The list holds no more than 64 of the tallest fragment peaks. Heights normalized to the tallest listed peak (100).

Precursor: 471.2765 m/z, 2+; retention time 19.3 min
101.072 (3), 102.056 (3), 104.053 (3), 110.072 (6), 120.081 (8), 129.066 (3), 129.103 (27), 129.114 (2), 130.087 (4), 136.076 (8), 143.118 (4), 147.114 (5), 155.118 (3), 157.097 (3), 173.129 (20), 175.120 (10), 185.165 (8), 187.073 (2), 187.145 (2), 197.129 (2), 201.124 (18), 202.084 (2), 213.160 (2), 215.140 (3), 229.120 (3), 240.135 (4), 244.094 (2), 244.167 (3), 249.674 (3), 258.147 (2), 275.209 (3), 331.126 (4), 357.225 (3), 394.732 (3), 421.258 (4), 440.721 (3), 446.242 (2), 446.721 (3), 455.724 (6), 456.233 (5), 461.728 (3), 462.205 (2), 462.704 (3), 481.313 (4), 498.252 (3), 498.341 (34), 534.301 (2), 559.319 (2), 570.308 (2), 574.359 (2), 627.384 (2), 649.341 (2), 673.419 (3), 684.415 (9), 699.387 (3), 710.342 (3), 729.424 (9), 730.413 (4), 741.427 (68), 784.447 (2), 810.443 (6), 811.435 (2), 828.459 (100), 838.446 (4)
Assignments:
mz,ion
102.056,immonium E
129.114,immonium R
173.129,a2
175.120,y1
187.073,internal GE
201.124,b2
202.084,internal SGG
240.135,b3-H2O
244.094,internal GGE
249.674,y4++
258.147,b3
331.126,internal SGGE
481.313,y4-NH3
498.341,y4
627.384,y5
741.427,y7
810.443,y8-H2O
811.435,y8-NH3
828.459,y8
Peptide candidates:
#1 ISGGEPLLR (99%)
Modified residues: none; Calculated monoisotopic mass: 940.5342 Da; Share of listed intensity explained: 60%; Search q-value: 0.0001; From protein: Probable GTP 3',8-cyclase (moaA, Q6LZQ3); Residues: 62-70; Species: Methanococcus maripaludis; Neutral mass: 940.538 Da

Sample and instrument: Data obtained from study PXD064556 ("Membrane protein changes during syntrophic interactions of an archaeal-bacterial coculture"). Species listed for the study: Nitratidesulfovibrio vulgaris str. Hildenborough and Methanococcus maripaludis S2. Experimental condition: treatment: monoculture; material: whole cells; medium: CCMA medium, anaerobic, 37 °C; time: stationary phase. Protein cleavage by trypsin. Spectra were acquired by HCD fragmentation; the instrument was Orbitrap Exploris 480.